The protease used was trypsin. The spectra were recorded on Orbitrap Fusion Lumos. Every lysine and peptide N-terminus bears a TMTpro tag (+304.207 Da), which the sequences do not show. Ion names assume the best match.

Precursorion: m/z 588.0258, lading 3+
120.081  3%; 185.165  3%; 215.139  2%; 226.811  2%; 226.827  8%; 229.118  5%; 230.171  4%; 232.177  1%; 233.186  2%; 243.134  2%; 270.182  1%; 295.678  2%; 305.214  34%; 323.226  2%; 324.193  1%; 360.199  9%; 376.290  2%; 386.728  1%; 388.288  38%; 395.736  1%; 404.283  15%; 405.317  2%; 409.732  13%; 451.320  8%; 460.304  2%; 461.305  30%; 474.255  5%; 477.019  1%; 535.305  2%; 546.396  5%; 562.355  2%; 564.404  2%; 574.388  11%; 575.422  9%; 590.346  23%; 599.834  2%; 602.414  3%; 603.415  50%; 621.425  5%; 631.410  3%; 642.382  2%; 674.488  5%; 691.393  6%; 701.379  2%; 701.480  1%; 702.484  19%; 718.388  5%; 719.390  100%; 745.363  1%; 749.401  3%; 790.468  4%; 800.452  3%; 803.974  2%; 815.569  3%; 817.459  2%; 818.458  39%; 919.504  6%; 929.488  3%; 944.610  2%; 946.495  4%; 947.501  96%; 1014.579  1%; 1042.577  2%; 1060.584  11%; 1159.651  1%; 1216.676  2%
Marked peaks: no assignments
ID: no confident match
Measured neutral mass: 1761.056 Da